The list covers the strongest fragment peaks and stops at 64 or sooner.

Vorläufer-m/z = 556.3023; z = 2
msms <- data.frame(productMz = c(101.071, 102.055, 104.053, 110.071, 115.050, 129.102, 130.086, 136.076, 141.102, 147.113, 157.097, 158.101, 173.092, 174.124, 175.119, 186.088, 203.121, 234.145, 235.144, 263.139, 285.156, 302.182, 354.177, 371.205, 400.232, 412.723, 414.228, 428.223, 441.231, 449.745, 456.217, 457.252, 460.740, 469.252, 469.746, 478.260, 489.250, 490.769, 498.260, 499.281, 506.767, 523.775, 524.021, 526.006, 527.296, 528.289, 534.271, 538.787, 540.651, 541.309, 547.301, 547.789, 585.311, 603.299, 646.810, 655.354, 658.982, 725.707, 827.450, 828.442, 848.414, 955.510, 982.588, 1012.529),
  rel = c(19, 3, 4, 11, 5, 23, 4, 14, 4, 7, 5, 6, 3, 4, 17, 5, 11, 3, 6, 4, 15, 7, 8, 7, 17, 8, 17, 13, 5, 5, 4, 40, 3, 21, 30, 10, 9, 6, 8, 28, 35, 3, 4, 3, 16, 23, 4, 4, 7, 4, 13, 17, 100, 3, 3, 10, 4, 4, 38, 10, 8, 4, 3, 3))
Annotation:
  101.071 imm(Q)
  129.102 a2
  157.097 b2
  175.119 y1
  186.088 GQ internal
  285.156 b3
  371.205 QK(gg) internal
  400.232 y4
  414.228 y8++
  428.223 GQK(gg) internal
  457.252 y5
  469.252 b10++
  469.746 y9-NH3++
  478.260 y9++
  498.260 y10-NH3++
  506.767 y10++
  527.296 b4
  528.289 y6
  547.301 prec-H2O++
  547.789 prec-NH3++
  585.311 y7
  655.354 b6
  827.450 y8
  955.510 y9
  1012.529 y10
Possible peptides:
* VGQK(gg)GAGPGAR (prob. 0.99)
Mods: a diglycine remnant of ubiquitin on K4
Chemical formula: C45H78N18O15
Cleavages seen: 8 of 10
Neutral mass: 1110.590 Da
Residues whose order the peaks leave open: P8-A10

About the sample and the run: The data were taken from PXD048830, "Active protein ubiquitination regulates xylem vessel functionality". Taxonomy: Arabidopsis thaliana. Sample details: material: seedling; treatment: dexamethasone (DEX); dose: 10 uM; time: 6 h; medium: Murashige and Skoog medium; extract: ubiquitin remnant (K-ε-GG) peptide immunoprecipitation. The digest was prepared with trypsin. Run on Q Exactive Plus, fragmented with HCD.